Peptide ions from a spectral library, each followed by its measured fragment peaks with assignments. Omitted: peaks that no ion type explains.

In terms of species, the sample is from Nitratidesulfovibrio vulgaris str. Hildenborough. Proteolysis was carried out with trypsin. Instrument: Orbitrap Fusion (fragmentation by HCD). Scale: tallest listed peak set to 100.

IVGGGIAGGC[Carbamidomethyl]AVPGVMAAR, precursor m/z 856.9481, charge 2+
175.119 6 y1
185.165 6 a2
246.156 4 y2
285.157 15 int(GGGI)
356.230 7 a5
384.227 18 b5
448.237 6 y4
469.316 14 a6
497.309 6 b6
701.379 100 y7
800.450 7 y8
871.485 12 y9
1031.515 14 y10
1088.538 22 y11
1145.559 56 y12
1216.595 59 y13
1500.744 4 y17
How sure: 99%

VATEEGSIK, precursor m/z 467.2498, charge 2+
129.103 4 y1-H2O
130.087 5 y1-NH3
143.119 65 a2
147.114 14 y1
171.114 48 b2
203.102 8 int(TE-CO)
213.087 3 int(TE-H2O)
231.099 10 int(TE)
260.197 12 y2
347.230 3 y3
382.199 4 y7^2
387.190 12 int(EGSI)
404.253 24 y4
408.711 21 y8-H2O^2
458.245 5 precursor-H2O^2
515.285 4 y5-H2O
533.297 30 y5
644.328 3 y6-H2O
662.343 30 y6
745.375 4 y7-H2O
763.387 100 y7
816.415 21 y8-H2O
834.423 64 y8
How sure: 99%

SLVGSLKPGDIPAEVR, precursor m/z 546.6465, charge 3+
169.098 4 int(PA)
173.129 100 a2
175.119 5 y1
201.124 42 b2
242.187 5 int(LK)
244.130 7 int(VGS)
274.189 18 y2
286.165 13 y5^2
311.210 6 int(SLK-H2O)
329.220 5 int(SLK)
339.205 5 b4-H2O
474.269 4 y4
541.306 4 y10^2
554.298 4 y5-NH3
571.324 27 y5
669.875 7 y13^2
684.409 13 y6
719.412 17 y14^2
719.912 18 y14^2 iso1
856.457 4 y8
953.509 99 y9
How sure: 99%